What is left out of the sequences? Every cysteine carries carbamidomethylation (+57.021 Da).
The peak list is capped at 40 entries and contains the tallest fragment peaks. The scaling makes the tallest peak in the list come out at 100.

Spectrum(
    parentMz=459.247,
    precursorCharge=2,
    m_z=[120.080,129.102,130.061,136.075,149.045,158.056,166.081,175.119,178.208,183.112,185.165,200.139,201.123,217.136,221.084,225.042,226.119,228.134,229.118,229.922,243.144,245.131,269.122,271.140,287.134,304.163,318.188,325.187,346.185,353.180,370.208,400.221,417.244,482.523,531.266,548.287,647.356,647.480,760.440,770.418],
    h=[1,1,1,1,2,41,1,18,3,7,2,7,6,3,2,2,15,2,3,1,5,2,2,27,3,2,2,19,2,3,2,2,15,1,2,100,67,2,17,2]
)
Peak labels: y1 +R 175.119; y2 +E 304.163; y3 +L 417.244; y4 +M 548.287; y5 +V 647.356; y6 +L 760.440; b1 +[Carbamyl]-N 158.056; b2 +L 271.140; b3 +V 370.208; y2-NH3 287.134; y3-NH3 400.221; b3-NH3 353.180; a1 130.061; a2 243.144; int. ML-CO 217.136; int. ML 245.131
ID: [Carbamyl]-NLVMLER
Est. probability: 0.90
Elemental formula: C38H68N12O12S; Calculated mass: 916.4800 Da; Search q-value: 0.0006; Protein: Plasminogen activator inhibitor 1 RNA-binding protein-like (LOC113508773, A0A7E5X365); Protein positions: 286-292; Residues the ladder does not order: none

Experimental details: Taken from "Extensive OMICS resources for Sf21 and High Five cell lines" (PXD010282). Species listed for the study: Spodoptera frugiperda and Trichoplusia ni. Recorded for this sample: strain: High Five; material: cells; extract: tryptic peptides, high pH reversed-phase prefractionated; method: MaxQuant Andromeda peak list, HCD FTMS. The enzyme used for digestion was trypsin. Where isotope peaks gave a fragment's charge, it was converted to its singly charged m/z.